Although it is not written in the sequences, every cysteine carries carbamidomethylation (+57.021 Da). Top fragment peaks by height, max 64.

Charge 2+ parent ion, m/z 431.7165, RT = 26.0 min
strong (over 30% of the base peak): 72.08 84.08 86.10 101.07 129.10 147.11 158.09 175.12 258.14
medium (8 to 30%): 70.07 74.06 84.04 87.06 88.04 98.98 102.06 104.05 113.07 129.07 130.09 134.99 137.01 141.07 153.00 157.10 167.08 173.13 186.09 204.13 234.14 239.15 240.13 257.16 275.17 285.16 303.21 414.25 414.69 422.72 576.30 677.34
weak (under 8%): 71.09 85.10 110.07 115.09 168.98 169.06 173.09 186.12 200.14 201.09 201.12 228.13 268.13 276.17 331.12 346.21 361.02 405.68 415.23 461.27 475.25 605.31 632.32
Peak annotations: 147.11 y(1) +K; 234.14 y(2) +S; 461.27 y(4) +NI; 576.30 y(5) +D; 677.34 y(6) +T; 186.09 b(2) +NA; 129.10 y(1)-H2O; 130.09 y(1)-NH3; 169.06 b(2)-NH3; 87.06 a(1); 158.09 a(2); 331.12 internal-TDN; 74.06 T immonium; 84.08 K-NH3 immonium; 86.10 L/I immonium; 88.04 D immonium
Proposed sequence: NATDNISK
Match probability: 0.99
Molecular formula: C34H59N11O15
Monoisotopic mass: 861.4192 Da
Mass error: -0.9 ppm
Matched intensity: 42%
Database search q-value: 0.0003
Order not shown by the fragments: N1-A2, N5-I6

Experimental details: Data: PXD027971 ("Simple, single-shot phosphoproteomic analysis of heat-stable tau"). The study's record names Macaca mulatta and Rattus norvegicus. Experimental condition: material: dorsolateral prefrontal cortex; time: 28.6 years of age; age group: aged; extract: heat-stable fraction, total lysate (unenriched). Digestion enzyme: trypsin. The instrument was Q Exactive.